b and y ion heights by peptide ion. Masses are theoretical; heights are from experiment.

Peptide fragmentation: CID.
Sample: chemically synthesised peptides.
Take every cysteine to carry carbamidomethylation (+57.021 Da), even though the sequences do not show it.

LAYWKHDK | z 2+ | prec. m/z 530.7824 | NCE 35
```text
	185.128  8% <b2>
	262.140  9% <y2>
	264.150  1% <y4 2+>
	348.192  11% <b3>
	357.190  1% <y5 2+>
	399.199  36% <y3>
	400.216  6% <b6 2+>
	438.722  100% <y6 2+>
	457.730  4% <b7 2+>
	474.240  36% <y7 2+>
	534.271  3% <b4>
	662.366  9% <b5>
	713.373  32% <y5>
	799.425  2% <b6>
	876.436  33% <y6>
	914.452  26% <b7>
	947.473  4% <y7>
```

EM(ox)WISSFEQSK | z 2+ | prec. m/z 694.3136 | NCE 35
```text
	234.145  3% <y2>
	277.085  3% <b2>
	319.661  1% <y5 2+>
	362.203  4% <y3>
	363.177  1% <y6 2+>
	463.165  3% <b3>
	463.235  3% <y8 2+>
	491.246  8% <y4>
	556.275  7% <y9 2+>
	576.249  6% <b4>
	629.792  1% <y10 2+>
	638.314  10% <y5>
	663.281  2% <b5>
	725.346  21% <y6>
	750.313  1% <b6>
	812.378  100% <y7>
	897.381  1% <b7>
	925.463  15% <y8>
	1026.424  1% <b8>
	1111.542  16% <y9>
	1154.482  2% <b9>
	1241.514  1% <b10>
	1258.577  1% <y10>
```

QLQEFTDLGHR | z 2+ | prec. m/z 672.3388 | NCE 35
```text
	242.150  6% <b2>
	299.159  1% <y5 2+>
	312.178  9% <y2>
	369.199  34% <y3>
	370.208  13% <b3>
	423.217  1% <y7 2+>
	482.283  100% <y4>
	487.738  4% <y8 2+>
	499.251  9% <b4>
	551.767  22% <y9 2+>
	585.283  1% <b10 2+>
	597.310  24% <y5>
	608.309  14% <y10 2+>
	646.320  10% <b5>
	698.358  48% <y6>
	747.367  6% <b6>
	845.426  54% <y7>
	862.394  23% <b7>
	974.469  41% <y8>
	975.478  22% <b8>
	1032.500  4% <b9>
	1102.528  46% <y9>
	1169.559  7% <b10>
	1215.612  3% <y10>
```

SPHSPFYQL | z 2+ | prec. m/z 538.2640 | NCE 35
```text
	185.092  1% <b2>
	205.095  1% <b4 2+>
	253.622  1% <b5 2+>
	260.160  8% <y2>
	322.151  1% <b3>
	327.156  1% <b6 2+>
	408.687  11% <b7 2+>
	409.183  11% <b4>
	423.224  6% <y3>
	446.222  1% <y7 2+>
	472.717  100% <b8 2+>
	494.748  1% <y8 2+>
	506.236  1% <b5>
	570.292  1% <y4>
	653.304  12% <b6>
	667.345  3% <y5>
	754.377  1% <y6>
	816.367  21% <b7>
	891.436  1% <y7>
	944.426  9% <b8>
	988.489  1% <y8>
```